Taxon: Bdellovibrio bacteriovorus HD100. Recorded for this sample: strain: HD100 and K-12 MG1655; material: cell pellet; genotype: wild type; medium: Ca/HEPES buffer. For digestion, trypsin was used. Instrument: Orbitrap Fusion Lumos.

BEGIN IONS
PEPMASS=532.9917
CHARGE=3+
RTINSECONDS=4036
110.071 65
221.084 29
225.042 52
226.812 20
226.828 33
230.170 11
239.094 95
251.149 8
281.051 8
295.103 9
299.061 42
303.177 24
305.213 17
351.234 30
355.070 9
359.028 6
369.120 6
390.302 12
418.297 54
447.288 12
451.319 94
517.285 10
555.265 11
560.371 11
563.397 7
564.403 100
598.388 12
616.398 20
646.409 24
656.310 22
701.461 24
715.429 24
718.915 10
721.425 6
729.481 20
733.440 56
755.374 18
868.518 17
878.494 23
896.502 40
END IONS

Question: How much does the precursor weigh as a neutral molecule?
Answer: The m/z less the proton mass (1.00728), all multiplied by 3, is 1595.953 Da.

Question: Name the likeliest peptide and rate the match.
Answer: (tmtpro)-IDLSYHLK(tmtpro), probability 0.99

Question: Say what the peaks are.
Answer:
m/z 564.40: y2
m/z 451.32: y1
m/z 110.07: imm(H)
m/z 733.44: b4
m/z 418.30: b1
m/z 896.50: b5
m/z 351.23: y3++
m/z 715.43: b4-H2O
m/z 701.46: y3
m/z 646.41: b3
m/z 878.49: b5-H2O
m/z 305.21: tag ion
m/z 390.30: a1
m/z 517.29: b6++
m/z 251.15: int. HL
Likely also present: (tmtpro)-IPTLLVTHDQR, 3+, precursor 532.98. Ions: y2 303.18, y4 555.27, b3 616.40, y5 656.31, b4 729.48, y6 755.37